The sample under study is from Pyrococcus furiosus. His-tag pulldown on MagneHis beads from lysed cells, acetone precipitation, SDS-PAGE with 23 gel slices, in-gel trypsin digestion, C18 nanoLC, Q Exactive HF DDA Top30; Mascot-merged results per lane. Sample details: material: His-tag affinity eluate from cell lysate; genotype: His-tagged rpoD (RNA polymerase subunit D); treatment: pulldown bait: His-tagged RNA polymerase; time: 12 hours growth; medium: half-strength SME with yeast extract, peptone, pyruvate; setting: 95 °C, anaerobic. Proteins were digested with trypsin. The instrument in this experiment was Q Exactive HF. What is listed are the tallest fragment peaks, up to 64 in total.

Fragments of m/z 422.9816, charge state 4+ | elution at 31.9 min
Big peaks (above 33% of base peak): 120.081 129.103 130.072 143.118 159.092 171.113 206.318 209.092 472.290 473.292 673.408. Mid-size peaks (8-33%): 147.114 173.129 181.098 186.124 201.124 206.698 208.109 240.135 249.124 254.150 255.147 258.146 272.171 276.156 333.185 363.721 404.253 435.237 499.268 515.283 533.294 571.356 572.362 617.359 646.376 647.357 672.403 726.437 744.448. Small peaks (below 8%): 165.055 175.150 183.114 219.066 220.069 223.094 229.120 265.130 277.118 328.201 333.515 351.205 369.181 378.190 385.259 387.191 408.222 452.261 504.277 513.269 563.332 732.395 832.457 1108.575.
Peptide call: QPGLGKFEWIEKEK (prob. 99%)
Molecular formula: C79H121N19O22
Calculated mass: 1687.8934 Da
Precursor mass error: +2.3 ppm
Explained intensity: 38%
Protein's organism: Pyrococcus furiosus
Labelled peaks: 129.103 y(1)-18 | 159.092 immonium W | 120.081 immonium F | 209.092 b(2)-17 | 258.146 y(2)-18 | 533.294 y(4) | 646.376 y(5) | 208.109 b(2)-18 | 404.253 y(3) | 515.283 y(4)-18 | 276.156 y(2) | 647.357 y(10)(2+) | 435.237 b(5)-18 | 147.114 y(1) | 255.147 a(3) | 513.269 b(9)-18(2+) | 732.395 y(12)(2+) | 387.191 int. EKE | 265.130 b(3)-18 | 832.457 y(6) | 1108.575 y(8) | 563.332 b(6)-18 | 408.222 y(6)-17(2+)